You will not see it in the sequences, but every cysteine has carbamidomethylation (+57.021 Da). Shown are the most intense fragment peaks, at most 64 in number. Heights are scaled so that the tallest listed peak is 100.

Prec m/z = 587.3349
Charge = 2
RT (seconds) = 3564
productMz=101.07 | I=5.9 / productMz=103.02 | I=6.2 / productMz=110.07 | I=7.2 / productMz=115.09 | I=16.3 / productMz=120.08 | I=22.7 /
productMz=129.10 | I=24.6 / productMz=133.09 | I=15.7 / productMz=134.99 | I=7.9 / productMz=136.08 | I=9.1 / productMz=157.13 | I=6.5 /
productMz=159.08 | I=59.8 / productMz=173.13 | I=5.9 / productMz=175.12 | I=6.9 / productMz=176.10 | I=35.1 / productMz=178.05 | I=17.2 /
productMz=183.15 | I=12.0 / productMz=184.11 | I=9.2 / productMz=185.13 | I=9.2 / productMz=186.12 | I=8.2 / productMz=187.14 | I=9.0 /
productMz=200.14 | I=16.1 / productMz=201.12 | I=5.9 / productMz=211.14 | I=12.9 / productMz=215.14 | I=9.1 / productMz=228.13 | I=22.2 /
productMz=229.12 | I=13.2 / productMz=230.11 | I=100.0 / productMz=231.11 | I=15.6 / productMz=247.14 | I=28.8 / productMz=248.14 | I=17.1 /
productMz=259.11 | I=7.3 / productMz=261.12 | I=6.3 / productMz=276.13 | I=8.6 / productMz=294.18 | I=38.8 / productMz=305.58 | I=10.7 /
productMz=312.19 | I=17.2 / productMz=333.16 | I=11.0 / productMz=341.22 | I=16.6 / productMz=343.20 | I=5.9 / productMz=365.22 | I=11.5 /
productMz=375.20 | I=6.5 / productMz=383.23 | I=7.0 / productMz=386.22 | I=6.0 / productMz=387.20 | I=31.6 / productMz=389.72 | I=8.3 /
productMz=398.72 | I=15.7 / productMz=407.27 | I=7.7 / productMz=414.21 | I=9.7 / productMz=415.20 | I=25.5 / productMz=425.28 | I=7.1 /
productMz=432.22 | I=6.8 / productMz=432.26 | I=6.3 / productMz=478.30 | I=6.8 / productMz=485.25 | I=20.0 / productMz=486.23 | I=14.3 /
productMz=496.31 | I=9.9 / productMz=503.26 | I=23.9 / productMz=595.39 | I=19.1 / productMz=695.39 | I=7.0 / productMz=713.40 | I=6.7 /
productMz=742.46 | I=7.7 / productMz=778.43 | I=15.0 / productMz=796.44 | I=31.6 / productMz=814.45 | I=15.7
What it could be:
1. QFGVAPLTIAR[Deamidated]: 90%
Modifications: citrullination on R11
Chemical formula: C54H88N14O15
Theoretical neutral mass: 1172.6554 Da
Error: -0.1 ppm
Share of listed intensity explained: 64%
Bonds covered: 8 of 10
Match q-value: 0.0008
Observed mass: 1172.655 Da
Residues the ladder does not order: Q1-F2, P6-L7
Ions assigned:
- y2-NH3, 230.11
- y1-NH3, 159.08
- int PLT-H2O, 294.18
- y1, 176.10
- b8-H2O, 796.44
- y2, 247.14
- b4-NH3, 415.20
- b5, 503.26
- Imm-F, 120.08
- int GVA, 228.13
- b5-H2O, 485.25
- int PLT, 312.19
- a2, 248.14
- b8, 814.45
- b5-NH3, 486.23
- int PL, 211.14
- int PL-CO, 183.15
- b3, 333.16
- int PLTIA, 496.31
- b4-H2O, 414.21
- int IA, 185.13
- int LT, 215.14
- int LT-CO, 187.14
- b2, 276.13
- b2-NH3, 259.11
- int PLTI, 425.28
- int APLT, 383.23
- b7-H2O, 695.39
- b4, 432.22
- b7, 713.40
- int IA-CO, 157.13
- int FGVA, 375.20
- y3-NH3, 343.20
- a1, 101.07

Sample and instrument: Sample source (organism): Mus musculus. Male mice were fed a heavy-lysine SILAC diet for 3-week pulses at different ages (weaning to 7 weeks, with or without a 3-week light chase; 12–15 weeks; 42–45 weeks). The study measured new protein incorporation into cartilage, bone, skin and plasma to follow proteome turnover during skeletal growth and ageing. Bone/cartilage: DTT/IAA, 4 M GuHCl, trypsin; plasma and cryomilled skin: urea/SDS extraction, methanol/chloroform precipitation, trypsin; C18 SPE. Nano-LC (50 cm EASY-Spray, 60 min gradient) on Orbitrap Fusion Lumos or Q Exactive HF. Recorded for this sample: treatment: pulsed SILAC heavy lysine diet. The proteins had been digested by trypsin. The fragmentation method was HCD.